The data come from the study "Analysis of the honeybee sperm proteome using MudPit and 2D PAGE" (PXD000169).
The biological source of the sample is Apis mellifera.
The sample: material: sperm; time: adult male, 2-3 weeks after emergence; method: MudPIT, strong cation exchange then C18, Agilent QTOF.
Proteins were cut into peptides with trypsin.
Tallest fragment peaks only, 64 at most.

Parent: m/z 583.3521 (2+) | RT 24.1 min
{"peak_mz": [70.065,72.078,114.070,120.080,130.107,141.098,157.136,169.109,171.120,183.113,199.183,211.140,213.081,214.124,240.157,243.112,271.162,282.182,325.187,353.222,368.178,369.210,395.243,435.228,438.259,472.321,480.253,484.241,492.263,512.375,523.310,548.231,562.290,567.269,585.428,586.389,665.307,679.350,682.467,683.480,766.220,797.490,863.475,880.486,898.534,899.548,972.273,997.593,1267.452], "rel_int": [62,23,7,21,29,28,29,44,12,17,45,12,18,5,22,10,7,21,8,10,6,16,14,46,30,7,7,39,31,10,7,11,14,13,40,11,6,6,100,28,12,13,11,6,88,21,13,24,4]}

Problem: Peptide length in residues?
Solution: Residue count: 11.

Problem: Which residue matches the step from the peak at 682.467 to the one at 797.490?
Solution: Peak-to-peak difference 115.023; matches aspartate (D), residue mass 115.027.

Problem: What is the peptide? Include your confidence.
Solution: {"APVTDPLALLR": "very strong, 99%"}

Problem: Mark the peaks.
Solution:
472.321,y4
585.428,y5
682.467,y6
797.490,y7
898.534,y8
997.593,y9
369.210,b4
484.241,b5
141.098,a2
211.140,int PL
282.182,int PLA
70.065,imm. P
72.078,imm. V
683.480,y6 isotope
899.548,y8 isotope

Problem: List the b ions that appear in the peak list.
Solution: b4 and b5.

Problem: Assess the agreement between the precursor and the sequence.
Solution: The error is +2.6 ppm relative to the theoretical m/z of 583.3506.